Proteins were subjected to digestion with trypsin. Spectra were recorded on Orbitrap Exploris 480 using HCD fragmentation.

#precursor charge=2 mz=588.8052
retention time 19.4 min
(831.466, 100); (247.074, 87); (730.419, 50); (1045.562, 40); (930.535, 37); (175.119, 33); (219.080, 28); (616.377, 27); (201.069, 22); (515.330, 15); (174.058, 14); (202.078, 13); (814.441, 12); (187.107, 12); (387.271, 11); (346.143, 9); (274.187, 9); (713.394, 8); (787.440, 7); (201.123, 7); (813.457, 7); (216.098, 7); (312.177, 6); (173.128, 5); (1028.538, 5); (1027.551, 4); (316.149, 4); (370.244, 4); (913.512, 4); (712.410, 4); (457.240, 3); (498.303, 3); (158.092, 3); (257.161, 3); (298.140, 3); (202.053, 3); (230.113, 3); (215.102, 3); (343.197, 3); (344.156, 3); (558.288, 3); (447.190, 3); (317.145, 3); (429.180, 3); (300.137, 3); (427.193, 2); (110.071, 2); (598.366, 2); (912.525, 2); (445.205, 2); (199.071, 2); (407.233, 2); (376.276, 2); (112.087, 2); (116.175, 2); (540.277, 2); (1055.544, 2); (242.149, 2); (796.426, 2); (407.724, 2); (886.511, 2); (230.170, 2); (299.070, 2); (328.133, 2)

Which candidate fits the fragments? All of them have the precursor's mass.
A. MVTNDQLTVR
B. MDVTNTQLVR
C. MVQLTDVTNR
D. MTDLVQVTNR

Candidate B. The b and y ion matches total 4 for A, 12 for B, 2 for C and 2 for D.

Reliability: firm
Peak identities: 112.087 is immonium R-NH3 | 158.092 is y1-NH3 | 173.128 is internal-VT-CO | 175.119 is y1 | 187.107 is internal-DV-CO | 201.123 is internal-VT | 215.102 is internal-DV | 216.098 is internal-TN | 219.080 is a2 | 230.113 is internal-TQ | 242.149 is internal-QL | 247.074 is b2 | 257.161 is y2-NH3 | 274.187 is y2 | 298.140 is internal-DVT-H2O | 316.149 is internal-DVT | 317.145 is internal-TNT | 328.133 is b3-H2O | 343.197 is internal-TQL | 344.156 is internal-NTQ | 346.143 is b3 | 370.244 is y3-NH3 | 387.271 is y3 | 407.233 is y7-H2O 2+ | 407.724 is y7-NH3 2+ | 429.180 is b4-H2O | 445.205 is internal-TNTQ | 447.190 is b4 | 457.240 is internal-NTQL | 498.303 is y4-NH3 | 515.330 is y4 | 598.366 is y5-H2O | 616.377 is y5 | 712.410 is y6-H2O | 713.394 is y6-NH3 | 730.419 is y6 | 813.457 is y7-H2O | 814.441 is y7-NH3 | 831.466 is y7 | 912.525 is y8-H2O | 913.512 is y8-NH3 | 930.535 is y8 | 1027.551 is y9-H2O | 1028.538 is y9-NH3 | 1045.562 is y9